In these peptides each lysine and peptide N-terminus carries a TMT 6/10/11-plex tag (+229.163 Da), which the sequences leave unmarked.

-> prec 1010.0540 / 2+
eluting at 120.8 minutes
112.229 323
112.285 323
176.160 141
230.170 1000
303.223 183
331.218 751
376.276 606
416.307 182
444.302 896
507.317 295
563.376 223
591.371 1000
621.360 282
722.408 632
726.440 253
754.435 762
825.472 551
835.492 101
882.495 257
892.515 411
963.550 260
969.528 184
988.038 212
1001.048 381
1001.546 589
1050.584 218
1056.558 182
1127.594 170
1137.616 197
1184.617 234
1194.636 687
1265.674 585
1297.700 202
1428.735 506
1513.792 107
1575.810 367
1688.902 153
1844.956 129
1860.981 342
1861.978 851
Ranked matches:
1) TLFYAGSSAGITNMK [99%]
Mods: only the fixed ones
Formula: C85[13C]8H149N19[15N]2O26S
Monoisotopic mass: 2018.0912 Da
Error: +1.1 ppm
Share of listed intensity explained: 85%
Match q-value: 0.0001
Residues whose order the peaks leave open: none
Assigned peaks: y1 (376.276); y2 (507.317); y3 (621.360); y4 (722.408); y5 (835.492); y6 (892.515); y7 (963.550); y8 (1050.584); y9 (1137.616); y10 (1194.636); y11 (1265.674); y12 (1428.735); y13 (1575.810); y14 (1688.902); b1 (331.218); b2 (444.302); b3 (591.371); b4 (754.435); b5 (825.472); b6 (882.495); b7 (969.528); b8 (1056.558); b9 (1127.594); b10 (1184.617); b11 (1297.700); a1 (303.223); a2 (416.307); a3 (563.376); a4 (726.440); p-H2O^2 (1001.048); p-NH3^2 (1001.546); whole tag (230.170)

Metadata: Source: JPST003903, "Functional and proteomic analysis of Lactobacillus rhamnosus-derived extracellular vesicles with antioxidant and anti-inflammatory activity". Source organism: Lacticaseibacillus rhamnosus. Experimental condition: strain: BS-Pro-8 (KCTC 15876BP); material: bacterial vesicles (extracellular vesicles and cell-derived vesicles, pooled); method: TMT 6-plex, nano-LC C18, Orbitrap Exploris 480; tmt channels: extracellular vesicles and cell-derived vesicles. The digestion used trypsin. Dissociation method: HCD.